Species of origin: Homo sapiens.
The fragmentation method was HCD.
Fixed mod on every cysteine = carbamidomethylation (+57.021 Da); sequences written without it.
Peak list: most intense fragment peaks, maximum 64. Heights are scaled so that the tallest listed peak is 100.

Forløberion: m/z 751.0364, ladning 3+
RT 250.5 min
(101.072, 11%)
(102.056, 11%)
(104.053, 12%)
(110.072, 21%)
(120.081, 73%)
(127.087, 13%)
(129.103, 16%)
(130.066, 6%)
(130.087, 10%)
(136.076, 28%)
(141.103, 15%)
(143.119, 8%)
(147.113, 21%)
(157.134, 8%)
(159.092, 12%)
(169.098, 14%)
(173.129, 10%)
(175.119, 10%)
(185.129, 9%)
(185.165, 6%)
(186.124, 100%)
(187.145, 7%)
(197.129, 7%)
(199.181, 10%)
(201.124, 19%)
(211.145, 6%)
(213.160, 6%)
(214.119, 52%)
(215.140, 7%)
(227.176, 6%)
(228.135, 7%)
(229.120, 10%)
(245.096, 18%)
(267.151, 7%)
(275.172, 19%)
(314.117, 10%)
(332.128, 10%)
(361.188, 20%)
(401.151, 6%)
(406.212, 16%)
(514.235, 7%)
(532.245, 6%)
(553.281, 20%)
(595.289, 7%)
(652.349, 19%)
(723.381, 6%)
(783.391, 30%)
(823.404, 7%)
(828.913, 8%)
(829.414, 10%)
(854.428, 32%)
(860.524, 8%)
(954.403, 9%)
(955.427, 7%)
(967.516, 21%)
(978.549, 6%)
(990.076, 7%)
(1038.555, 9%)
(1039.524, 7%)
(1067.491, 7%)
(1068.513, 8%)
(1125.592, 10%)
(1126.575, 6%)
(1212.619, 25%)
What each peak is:
mz,ion
147.113,y1 +K
275.172,y3 +GA
406.212,y4 +M
553.281,y5 +F
652.349,y6 +V
783.391,y7 +M
854.428,y8 +A
967.516,y9 +L
1038.555,y10 +A
1125.592,y11 +S
1212.619,y12 +S
828.913,y16(2+)
214.119,b2 +NV
361.188,b3 +F
595.289,b5 +FS
129.103,y1-H2O
130.087,y1-NH3
201.124,y2-NH3
186.124,a2
157.134,int(AL-CO)
185.129,int(AL)
245.096,int(PM[Oxidation])
314.117,int(SPM[Oxidation]-H2O)
332.128,int(SPM[Oxidation])
532.245,int(PM[Oxidation]SIS)
104.053,Imm-M
120.081,Imm-F
829.414,y16(2+) isotope
Sequence: NVFFSPM[Oxidation]SISSALAMVFMGAK - high, 99%
PTMs: oxidation on M7
Chemical formula: C102H159N23O28S3
Calculated mass: 2250.0887 Da
Order taken from the database: N1-V2, F4-S5, P6-I9, G19-A20